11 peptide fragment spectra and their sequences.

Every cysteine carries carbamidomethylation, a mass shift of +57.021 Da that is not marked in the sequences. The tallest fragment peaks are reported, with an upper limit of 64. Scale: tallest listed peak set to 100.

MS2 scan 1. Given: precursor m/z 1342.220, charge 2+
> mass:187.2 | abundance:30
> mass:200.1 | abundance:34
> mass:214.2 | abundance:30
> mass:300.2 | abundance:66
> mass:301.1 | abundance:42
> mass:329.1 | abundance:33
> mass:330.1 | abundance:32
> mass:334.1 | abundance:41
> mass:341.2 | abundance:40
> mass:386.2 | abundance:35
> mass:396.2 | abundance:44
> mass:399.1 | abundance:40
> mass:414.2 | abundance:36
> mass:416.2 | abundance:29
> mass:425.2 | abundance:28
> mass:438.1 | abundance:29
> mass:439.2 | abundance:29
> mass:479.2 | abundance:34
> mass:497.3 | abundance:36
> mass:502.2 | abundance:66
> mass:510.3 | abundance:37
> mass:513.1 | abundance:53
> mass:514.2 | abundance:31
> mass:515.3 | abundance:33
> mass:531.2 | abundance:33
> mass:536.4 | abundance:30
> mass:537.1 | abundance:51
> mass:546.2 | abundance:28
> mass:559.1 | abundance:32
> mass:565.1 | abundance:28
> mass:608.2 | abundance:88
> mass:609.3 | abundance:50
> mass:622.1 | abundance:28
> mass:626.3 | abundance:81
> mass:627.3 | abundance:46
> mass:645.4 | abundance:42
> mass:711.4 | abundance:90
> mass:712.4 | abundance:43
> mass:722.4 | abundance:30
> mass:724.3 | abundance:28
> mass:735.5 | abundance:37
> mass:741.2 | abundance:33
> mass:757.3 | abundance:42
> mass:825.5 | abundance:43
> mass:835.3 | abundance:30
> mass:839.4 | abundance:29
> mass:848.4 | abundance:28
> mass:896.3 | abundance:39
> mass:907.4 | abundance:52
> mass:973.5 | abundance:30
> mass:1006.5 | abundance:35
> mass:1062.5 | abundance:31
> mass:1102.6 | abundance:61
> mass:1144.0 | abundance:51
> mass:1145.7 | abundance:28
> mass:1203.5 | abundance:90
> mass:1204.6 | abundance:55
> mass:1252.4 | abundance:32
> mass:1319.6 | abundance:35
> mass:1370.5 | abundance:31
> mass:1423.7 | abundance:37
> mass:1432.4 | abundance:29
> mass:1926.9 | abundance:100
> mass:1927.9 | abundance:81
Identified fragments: 1926.9 is y18, 711.4 is y6, 1203.5 is y11, 626.3 is b6-H2O, 1927.9 is y18 isotope, 502.2 is a5, 1102.6 is y10, 1204.6 is y11 isotope, 825.5 is y7, 712.4 is y6 isotope, 757.3 is b7, 187.2 is a2
Best hit: ITESVNIPLVADIDTGYGNPLNVIR, high, 90%
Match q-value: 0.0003; Taxon: Trichodesmium erythraeum

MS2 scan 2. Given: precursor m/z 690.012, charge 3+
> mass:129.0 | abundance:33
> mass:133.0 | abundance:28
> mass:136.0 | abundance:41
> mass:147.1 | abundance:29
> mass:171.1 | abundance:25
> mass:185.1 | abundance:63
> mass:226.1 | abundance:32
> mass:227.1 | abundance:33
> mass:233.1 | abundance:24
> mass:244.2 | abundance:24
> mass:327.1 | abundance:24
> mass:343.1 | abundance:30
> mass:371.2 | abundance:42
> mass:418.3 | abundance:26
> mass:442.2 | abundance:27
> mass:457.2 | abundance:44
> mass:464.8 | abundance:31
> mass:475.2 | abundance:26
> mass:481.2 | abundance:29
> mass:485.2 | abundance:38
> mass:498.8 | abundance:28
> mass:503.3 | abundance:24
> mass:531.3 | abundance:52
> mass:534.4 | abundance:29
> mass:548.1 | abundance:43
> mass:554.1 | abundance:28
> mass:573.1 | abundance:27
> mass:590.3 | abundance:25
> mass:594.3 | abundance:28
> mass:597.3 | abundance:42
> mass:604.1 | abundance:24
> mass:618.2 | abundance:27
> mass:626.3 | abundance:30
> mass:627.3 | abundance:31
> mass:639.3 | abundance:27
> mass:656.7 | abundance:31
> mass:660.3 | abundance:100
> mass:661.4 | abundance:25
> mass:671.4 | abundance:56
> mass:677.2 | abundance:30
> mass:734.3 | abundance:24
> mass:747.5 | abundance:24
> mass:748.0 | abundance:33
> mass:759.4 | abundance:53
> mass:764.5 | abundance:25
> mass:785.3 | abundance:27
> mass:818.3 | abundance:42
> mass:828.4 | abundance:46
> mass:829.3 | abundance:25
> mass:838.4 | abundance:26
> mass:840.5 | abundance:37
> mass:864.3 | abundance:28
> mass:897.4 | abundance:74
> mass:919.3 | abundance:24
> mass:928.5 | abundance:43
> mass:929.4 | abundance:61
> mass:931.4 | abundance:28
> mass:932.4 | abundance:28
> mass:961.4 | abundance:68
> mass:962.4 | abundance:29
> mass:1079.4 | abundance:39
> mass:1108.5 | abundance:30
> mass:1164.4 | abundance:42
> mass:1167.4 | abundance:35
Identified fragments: 660.3 is b5, 961.4 is y8 or b16++, 759.4 is b6, 531.3 is b4, 828.4 is b7-H2O, 129.0 is a1 or y1-H2O, 147.1 is y1, 481.2 is y8++, 864.3 is y7, 554.1 is b9++, 475.2 is y4, 418.3 is b3, 661.4 is b5 isotope, 829.3 is b7-H2O isotope, 244.2 is y2-NH3, 734.3 is y6-NH3, 503.3 is a4
Best hit: RFNIEVSTCPIM[Oxidation]ETLNK, very high, 99%
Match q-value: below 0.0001; Taxon: Trichodesmium erythraeum

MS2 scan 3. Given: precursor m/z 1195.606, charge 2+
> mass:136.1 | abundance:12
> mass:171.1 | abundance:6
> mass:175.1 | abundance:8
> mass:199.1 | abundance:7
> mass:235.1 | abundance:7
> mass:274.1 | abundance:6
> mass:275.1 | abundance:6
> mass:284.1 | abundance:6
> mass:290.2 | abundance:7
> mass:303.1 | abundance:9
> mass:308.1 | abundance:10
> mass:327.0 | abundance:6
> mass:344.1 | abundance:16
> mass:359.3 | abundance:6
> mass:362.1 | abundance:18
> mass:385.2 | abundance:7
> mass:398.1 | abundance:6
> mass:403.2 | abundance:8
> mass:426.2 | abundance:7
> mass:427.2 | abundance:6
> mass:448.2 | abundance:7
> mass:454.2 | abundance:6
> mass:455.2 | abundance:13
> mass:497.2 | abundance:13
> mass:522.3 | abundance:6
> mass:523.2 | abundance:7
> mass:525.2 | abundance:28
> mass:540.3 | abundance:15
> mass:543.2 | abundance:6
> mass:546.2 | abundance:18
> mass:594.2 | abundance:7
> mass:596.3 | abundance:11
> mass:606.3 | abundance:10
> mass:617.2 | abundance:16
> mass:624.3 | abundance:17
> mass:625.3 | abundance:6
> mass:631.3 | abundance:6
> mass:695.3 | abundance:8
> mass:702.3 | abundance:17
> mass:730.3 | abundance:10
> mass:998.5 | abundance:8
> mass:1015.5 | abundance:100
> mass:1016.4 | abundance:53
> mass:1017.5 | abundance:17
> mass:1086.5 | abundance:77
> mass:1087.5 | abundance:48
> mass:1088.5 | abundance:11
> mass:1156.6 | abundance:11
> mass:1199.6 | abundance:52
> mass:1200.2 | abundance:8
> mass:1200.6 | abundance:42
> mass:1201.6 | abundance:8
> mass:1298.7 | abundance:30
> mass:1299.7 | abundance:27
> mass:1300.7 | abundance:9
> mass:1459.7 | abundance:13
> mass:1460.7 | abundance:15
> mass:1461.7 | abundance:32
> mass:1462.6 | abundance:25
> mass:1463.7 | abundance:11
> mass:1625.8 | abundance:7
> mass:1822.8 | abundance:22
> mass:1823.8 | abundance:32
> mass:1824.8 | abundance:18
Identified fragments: 1015.5 is y10, 1086.5 is y11, 1016.4 is y10 isotope, 1199.6 is y12, 1087.5 is y11 isotope, 1461.7 is y14, 1298.7 is y13, 1299.7 is y13 isotope, 1462.6 is y14 isotope, 1822.8 is y17, 702.3 is y7, 540.3 is a5, 455.2 is b4, 136.1 is immonium Y, 175.1 is y1, 998.5 is y10-NH3, 235.1 is b2, 631.3 is y6, 398.1 is b3, 359.3 is y3
Best hit: FSYGLPTYYVIAPSEASANLAR, very high, 99%
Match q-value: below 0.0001; Taxon: Trichodesmium erythraeum

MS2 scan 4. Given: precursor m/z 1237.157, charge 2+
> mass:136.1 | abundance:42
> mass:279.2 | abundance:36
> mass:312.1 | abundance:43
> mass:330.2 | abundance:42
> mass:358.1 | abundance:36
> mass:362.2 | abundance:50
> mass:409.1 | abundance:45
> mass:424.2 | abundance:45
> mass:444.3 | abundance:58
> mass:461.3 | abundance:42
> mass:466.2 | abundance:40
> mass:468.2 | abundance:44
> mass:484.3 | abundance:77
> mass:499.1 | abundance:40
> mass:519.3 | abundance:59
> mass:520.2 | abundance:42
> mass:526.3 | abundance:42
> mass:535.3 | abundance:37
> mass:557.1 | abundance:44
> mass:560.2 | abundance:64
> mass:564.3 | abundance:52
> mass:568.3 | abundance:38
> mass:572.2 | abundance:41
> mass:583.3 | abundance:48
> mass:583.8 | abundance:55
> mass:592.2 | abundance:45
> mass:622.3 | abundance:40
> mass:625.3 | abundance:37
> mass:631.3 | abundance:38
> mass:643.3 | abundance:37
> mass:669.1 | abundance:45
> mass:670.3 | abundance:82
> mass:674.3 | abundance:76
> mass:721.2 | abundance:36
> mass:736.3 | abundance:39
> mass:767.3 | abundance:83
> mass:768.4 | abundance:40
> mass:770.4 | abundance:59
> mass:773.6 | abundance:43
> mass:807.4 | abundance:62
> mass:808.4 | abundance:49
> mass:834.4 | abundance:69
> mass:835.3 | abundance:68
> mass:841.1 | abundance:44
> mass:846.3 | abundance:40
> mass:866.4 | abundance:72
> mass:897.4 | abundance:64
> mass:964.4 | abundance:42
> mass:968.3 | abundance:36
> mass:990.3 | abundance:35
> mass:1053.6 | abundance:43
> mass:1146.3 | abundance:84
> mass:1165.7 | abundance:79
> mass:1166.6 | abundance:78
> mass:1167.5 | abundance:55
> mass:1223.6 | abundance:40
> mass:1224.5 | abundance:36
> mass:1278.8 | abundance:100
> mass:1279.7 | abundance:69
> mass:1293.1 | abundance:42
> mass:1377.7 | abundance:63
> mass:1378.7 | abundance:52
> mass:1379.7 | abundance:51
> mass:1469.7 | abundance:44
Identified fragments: 674.3 is y6, 834.4 is b7, 362.2 is b3, 592.2 is b5, 1469.7 is y13, 773.6 is y7
Best hit: YPTMVLELGQTPNQQVTVIDVK, high, 90%
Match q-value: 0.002; Taxon: Trichodesmium erythraeum

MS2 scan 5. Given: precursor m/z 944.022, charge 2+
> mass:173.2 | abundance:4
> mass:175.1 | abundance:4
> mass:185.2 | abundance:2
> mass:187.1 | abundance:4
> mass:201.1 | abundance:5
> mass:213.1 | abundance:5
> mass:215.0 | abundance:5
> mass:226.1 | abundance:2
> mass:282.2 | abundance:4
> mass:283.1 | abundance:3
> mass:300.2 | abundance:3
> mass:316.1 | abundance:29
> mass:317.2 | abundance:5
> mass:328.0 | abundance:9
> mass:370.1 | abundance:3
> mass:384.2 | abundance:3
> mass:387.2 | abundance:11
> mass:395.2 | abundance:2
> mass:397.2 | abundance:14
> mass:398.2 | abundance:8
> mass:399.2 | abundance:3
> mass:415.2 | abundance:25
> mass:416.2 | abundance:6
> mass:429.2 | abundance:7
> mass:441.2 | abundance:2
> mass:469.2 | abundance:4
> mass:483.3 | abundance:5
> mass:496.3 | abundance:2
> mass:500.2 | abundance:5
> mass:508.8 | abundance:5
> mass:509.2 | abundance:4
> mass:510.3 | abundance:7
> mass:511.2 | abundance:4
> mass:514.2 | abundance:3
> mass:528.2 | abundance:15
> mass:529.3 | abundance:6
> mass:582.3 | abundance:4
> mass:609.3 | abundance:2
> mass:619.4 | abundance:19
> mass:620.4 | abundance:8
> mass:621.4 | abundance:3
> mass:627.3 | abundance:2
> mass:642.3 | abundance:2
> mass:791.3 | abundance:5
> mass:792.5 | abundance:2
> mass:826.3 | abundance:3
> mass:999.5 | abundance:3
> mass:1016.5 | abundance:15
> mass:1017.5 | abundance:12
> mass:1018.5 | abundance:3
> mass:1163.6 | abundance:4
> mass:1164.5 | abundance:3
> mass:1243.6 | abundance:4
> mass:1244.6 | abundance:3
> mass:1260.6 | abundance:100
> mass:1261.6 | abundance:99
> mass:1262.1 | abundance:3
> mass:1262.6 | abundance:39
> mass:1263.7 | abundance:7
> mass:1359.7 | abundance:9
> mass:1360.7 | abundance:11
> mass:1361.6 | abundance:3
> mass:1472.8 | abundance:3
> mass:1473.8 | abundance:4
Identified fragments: 1260.6 is y11, 1261.6 is y11 isotope, 316.1 is b3, 415.2 is b4, 619.4 is y5, 1016.5 is y9, 528.2 is b5, 397.2 is b4-H2O, 1017.5 is y9 isotope, 387.2 is a4, 1359.7 is y12, 620.4 is y5 isotope, 510.3 is b5-H2O, 529.3 is b5 isotope, 416.2 is b4 isotope, 508.8 is y9++, 500.2 is a5, 201.1 is b2, 791.3 is y7, 175.1 is y1, 582.3 is y10++, 173.2 is a2, 1163.6 is y10, 1243.6 is y11-NH3, 1472.8 is y13, 1244.6 is y11-NH3 isotope, 999.5 is y9-NH3, 1164.5 is y10 isotope, 792.5 is y7 isotope, 627.3 is b6, 609.3 is b6-H2O
Best hit: SLDVLVPFPQGDLALFR, very high, 99%
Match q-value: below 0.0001; Taxon: Trichodesmium erythraeum

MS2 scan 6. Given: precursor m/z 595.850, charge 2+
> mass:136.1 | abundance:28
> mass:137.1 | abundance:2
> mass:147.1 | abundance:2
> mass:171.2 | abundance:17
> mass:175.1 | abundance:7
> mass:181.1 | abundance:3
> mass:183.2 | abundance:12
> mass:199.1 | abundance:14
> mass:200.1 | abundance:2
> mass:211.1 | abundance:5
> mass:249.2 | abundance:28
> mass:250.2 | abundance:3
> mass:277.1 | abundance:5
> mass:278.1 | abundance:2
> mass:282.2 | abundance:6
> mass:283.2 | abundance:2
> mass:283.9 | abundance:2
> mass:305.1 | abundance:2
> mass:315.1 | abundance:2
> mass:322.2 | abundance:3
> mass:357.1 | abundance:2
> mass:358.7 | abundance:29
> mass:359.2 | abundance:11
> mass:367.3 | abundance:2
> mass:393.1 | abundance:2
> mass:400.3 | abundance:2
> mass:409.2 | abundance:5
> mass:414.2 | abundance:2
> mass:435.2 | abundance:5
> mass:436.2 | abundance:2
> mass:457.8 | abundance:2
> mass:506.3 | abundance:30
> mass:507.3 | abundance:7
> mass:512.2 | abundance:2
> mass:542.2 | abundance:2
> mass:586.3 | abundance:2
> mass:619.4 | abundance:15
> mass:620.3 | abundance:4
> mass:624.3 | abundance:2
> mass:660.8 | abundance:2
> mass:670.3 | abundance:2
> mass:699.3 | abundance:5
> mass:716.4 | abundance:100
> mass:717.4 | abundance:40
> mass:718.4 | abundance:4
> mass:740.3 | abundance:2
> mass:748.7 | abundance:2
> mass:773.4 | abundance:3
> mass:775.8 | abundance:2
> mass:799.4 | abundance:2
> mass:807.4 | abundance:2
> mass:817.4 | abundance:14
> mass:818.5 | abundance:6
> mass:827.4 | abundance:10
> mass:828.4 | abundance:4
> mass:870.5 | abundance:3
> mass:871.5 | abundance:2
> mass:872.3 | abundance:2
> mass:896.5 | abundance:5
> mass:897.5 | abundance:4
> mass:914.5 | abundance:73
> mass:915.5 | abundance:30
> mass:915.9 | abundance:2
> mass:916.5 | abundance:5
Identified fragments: 716.4 is y6, 914.5 is y8, 717.4 is y6 isotope, 915.5 is y8 isotope, 506.3 is y4, 358.7 is y6++, 136.1 is immonium Y, 249.2 is a2, 619.4 is y5, 817.4 is y7, 507.3 is y4 isotope, 175.1 is y1, 818.5 is y7 isotope, 435.2 is y3, 896.5 is y8-H2O, 409.2 is y7++, 699.3 is y6-NH3, 277.1 is b2, 620.3 is y5 isotope, 322.2 is y2, 305.1 is y2-NH3, 799.4 is y7-H2O, 436.2 is y3 isotope
Best hit: LYPTPIALFR, very high, 99%
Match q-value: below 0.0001; Taxon: Trichodesmium erythraeum

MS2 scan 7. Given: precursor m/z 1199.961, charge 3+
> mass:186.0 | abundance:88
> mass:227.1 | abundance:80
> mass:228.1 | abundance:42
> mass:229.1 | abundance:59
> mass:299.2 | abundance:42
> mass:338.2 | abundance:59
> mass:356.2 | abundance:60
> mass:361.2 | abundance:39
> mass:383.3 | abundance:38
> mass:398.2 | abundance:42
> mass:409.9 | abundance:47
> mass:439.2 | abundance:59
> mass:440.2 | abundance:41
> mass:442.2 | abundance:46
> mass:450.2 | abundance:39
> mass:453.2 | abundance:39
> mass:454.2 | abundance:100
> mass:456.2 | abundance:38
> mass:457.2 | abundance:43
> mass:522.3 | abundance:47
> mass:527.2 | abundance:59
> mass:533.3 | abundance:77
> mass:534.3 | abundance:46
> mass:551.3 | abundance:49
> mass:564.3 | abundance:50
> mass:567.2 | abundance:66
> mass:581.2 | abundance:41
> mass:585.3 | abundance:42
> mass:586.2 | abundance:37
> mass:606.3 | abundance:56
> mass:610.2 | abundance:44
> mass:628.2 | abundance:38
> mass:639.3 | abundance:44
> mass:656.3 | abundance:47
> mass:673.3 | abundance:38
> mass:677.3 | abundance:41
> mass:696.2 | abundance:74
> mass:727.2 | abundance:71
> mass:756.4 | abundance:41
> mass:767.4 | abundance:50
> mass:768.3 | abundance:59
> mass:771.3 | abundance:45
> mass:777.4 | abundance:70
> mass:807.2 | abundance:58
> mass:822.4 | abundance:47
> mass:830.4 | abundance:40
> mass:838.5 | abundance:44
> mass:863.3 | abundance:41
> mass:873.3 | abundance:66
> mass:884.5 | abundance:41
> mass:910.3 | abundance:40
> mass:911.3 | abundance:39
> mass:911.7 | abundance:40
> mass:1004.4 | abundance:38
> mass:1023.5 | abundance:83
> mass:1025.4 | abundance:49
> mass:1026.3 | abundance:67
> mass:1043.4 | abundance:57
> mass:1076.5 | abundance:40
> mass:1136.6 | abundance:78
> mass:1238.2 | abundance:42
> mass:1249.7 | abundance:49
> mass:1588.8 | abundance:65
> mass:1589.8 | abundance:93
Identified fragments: 1023.5 is y10, 1136.6 is y11, 533.3 is y5, 696.2 is y6, 1588.8 is y15, 1043.4 is b10, 767.4 is y7, 1249.7 is y12, 1025.4 is b10-H2O, 656.3 is b6, 771.3 is b7, 838.5 is y8, 585.3 is b5, 361.2 is y3
Best hit: ENLDLADSNAISQLIGQVQPELIINAAAYTAVDK, high, 90%
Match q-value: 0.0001; Taxon: Trichodesmium erythraeum

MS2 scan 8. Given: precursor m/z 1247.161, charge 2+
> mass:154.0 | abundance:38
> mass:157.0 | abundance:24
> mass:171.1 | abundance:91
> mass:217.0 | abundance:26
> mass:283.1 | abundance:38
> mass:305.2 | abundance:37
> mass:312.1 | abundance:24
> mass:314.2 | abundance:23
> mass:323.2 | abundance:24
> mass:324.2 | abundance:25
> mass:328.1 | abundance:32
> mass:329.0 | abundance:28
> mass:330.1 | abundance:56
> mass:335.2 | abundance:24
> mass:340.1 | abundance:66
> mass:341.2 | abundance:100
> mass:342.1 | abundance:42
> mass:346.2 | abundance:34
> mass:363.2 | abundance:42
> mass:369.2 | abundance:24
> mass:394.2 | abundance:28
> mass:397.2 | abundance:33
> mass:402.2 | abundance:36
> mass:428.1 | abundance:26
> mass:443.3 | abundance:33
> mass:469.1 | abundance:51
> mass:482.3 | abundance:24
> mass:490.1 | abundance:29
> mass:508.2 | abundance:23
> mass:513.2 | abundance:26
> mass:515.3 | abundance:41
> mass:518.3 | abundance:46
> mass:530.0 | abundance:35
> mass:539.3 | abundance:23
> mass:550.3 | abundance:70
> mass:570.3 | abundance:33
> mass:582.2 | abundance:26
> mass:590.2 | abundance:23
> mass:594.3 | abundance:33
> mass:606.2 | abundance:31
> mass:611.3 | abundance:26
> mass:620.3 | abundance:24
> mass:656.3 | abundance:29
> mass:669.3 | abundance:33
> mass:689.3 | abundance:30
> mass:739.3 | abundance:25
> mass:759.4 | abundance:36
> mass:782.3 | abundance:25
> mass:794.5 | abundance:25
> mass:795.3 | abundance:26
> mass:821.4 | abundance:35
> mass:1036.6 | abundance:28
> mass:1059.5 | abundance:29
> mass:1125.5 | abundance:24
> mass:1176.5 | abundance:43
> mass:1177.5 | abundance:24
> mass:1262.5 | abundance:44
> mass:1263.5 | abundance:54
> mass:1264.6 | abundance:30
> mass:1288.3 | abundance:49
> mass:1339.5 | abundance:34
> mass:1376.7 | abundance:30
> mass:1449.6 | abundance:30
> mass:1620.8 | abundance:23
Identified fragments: 330.1 is b3, 1262.5 is y11, 346.2 is y3, 594.3 is y5, 328.1 is y3-H2O, 1036.6 is y9, 217.0 is b2, 794.5 is y7, 739.3 is b7, 312.1 is b3-H2O
Best hit: TDLAKPLESYLPELETVTFQAK, high, 90%
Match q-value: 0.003; Taxon: Trichodesmium erythraeum

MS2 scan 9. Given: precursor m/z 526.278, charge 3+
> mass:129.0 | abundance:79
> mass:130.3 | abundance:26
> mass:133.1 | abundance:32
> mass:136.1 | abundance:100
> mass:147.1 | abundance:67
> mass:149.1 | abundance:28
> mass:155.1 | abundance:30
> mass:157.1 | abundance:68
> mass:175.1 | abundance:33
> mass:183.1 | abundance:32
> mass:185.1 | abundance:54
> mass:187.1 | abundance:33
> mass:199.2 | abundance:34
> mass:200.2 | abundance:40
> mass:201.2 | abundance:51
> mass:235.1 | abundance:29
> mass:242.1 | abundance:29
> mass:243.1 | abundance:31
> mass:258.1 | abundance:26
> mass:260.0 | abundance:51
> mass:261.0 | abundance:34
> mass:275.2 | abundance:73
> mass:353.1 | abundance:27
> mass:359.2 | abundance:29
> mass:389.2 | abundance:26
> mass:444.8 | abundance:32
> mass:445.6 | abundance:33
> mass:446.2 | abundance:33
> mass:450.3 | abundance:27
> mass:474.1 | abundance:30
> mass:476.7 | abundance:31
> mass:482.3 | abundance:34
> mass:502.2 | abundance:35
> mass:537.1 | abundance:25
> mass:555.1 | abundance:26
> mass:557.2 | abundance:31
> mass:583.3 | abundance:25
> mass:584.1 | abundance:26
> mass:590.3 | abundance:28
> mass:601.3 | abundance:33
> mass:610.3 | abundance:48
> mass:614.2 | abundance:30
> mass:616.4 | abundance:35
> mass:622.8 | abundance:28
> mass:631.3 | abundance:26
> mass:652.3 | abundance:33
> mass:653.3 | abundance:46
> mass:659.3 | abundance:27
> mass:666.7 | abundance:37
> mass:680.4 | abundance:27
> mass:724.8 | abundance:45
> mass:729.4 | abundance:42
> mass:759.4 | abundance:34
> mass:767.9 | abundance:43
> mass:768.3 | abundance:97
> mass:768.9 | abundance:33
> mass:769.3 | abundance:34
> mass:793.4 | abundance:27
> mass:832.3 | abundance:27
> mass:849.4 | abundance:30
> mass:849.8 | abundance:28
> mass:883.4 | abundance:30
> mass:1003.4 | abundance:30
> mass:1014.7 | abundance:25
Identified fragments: 275.2 is y2, 147.1 is y1, 260.0 is b2, 610.3 is y10++, 729.4 is y6, 502.2 is y8++, 616.4 is y5, 446.2 is b4, 445.6 is y7++, 1003.4 is y8, 359.2 is b3, 659.3 is y11++, 258.1 is y2-NH3
Best hit: MQVSQNCLDLIKK, very high, 99%
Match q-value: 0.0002; Taxon: Trichodesmium erythraeum

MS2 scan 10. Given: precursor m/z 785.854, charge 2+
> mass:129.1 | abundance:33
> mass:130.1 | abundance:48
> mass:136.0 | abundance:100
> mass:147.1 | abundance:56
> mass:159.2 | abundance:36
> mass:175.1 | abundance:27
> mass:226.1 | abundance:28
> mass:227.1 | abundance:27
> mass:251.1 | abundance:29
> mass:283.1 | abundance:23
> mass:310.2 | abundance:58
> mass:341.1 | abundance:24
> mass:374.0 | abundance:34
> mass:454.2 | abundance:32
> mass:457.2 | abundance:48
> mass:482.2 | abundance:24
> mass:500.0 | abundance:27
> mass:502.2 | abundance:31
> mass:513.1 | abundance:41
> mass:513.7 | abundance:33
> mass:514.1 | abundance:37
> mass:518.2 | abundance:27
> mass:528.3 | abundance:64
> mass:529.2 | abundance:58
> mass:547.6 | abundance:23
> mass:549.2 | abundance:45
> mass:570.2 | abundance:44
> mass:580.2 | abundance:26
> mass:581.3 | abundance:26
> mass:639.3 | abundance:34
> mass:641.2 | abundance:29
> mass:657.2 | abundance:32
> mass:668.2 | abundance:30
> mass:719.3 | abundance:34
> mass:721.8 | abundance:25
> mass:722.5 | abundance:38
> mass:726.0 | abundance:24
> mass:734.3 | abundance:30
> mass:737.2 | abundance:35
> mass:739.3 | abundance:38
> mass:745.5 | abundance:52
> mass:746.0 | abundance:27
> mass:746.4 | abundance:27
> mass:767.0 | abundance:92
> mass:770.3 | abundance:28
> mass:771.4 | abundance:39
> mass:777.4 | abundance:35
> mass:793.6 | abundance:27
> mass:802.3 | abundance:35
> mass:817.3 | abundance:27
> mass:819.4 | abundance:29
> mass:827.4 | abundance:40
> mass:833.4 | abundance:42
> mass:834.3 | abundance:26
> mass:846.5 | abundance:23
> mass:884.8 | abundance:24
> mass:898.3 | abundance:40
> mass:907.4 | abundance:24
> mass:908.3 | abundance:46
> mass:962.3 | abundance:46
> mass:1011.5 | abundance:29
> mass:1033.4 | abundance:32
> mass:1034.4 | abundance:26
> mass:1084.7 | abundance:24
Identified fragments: 136.0 is immonium Y, 528.3 is y4, 310.2 is y2, 147.1 is y1, 457.2 is y3, 159.2 is immonium W, 374.0 is b3-NH3, 129.1 is y1-H2O, 657.2 is y5, 454.2 is y7++, 226.1 is b2-H2O, 770.3 is y6, 721.8 is y11++, 907.4 is y7, 547.6 is y8++
Best hit: QDM[Oxidation]SWHLEAFYK, very high, 99%
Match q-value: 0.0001; Taxon: Trichodesmium erythraeum

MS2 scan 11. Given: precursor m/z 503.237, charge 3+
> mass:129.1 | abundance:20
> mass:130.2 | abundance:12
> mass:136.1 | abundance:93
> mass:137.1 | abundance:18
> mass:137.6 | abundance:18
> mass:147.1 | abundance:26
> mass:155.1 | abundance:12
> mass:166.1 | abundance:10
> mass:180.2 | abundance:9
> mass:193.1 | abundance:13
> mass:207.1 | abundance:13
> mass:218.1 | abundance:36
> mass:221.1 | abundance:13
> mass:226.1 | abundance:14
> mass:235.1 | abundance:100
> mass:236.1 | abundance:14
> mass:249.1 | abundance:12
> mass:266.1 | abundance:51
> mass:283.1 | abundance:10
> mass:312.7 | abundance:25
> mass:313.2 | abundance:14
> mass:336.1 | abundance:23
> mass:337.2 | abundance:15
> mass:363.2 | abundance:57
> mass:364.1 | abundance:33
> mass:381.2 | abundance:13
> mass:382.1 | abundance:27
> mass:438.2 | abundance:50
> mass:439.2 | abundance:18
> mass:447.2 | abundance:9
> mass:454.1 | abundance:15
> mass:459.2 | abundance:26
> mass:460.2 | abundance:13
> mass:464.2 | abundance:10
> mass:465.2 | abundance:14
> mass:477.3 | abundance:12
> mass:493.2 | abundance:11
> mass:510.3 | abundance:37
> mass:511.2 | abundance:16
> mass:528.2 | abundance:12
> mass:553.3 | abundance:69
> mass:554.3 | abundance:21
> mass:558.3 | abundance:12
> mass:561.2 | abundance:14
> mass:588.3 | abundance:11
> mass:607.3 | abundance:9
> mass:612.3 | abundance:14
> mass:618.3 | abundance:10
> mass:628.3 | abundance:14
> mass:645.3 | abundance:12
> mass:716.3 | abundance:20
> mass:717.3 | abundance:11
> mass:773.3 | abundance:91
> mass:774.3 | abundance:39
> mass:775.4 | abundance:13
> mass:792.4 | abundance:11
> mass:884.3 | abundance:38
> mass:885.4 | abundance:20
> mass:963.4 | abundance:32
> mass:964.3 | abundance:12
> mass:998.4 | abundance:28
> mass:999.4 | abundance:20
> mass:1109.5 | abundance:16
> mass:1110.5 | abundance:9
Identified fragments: 136.1 is immonium Y, 773.3 is y7, 553.3 is y5, 363.2 is y3-H2O, 438.2 is y4, 774.3 is y7 isotope, 510.3 is b4, 218.1 is y2, 998.4 is y9, 382.1 is b3, 147.1 is y1, 554.3 is y5 isotope, 999.4 is y9 isotope, 716.3 is y6, 439.2 is y4 isotope, 511.2 is b4 isotope, 1109.5 is b10-H2O or y10-NH3, 381.2 is y3, 792.4 is b7, 717.3 is y6 isotope, 493.2 is b4-NH3, 607.3 is b5
Best hit: FPHQPQGYDGYAK, very high, 99%
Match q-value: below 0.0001; Taxon: Trichodesmium erythraeum

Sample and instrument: Sampled organism(s): Trichodesmium erythraeum IMS101. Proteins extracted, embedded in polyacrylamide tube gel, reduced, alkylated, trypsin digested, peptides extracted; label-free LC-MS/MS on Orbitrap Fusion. Conditions of this sample: strain: IMS101. The proteins had been digested by trypsin. Acquisition was done on Orbitrap Fusion. Fragment masses are of low resolution, good to about 0.5 m/z.